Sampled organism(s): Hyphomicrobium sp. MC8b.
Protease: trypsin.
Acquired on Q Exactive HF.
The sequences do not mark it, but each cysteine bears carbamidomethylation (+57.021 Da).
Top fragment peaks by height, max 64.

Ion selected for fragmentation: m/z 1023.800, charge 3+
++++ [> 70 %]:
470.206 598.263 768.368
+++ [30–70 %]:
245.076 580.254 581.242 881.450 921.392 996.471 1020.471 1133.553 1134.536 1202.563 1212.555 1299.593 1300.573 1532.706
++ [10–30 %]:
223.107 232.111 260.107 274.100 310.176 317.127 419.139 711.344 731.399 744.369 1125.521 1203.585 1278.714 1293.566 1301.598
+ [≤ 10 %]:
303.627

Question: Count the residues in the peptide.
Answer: The peptide has 28 residues.

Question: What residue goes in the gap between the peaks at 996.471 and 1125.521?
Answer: The interval measures 129.050 and matches glutamate (E), residue mass 129.043.

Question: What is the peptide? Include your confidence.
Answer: {"SADEFAGKN[+0.9840]VLCVGASYSSEDIGIQCYK": "90%"}

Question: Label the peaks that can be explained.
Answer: int. CV-CO at 232.111 | int. DE at 245.076 | int. CV at 260.107 | b3 at 274.100 | y2 at 310.176 | int. CVG at 317.127 | int. SSED at 419.139 | y3 at 470.206 | y4-H2O at 580.254 | y4-NH3 at 581.242 | y4 at 598.263 | y5 at 711.344 | y6 at 768.368 | y7 at 881.450 | b9 at 921.392 | y8 at 996.471 | b10 at 1020.471 | y9 at 1125.521 | b11 at 1133.553 | y10 at 1212.555 | b12 at 1293.566 | y11 at 1299.593 | b25²⁺ at 1300.573

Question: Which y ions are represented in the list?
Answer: y2, y3, y4, y5, y6, y7, y8, y9, y10 and y11.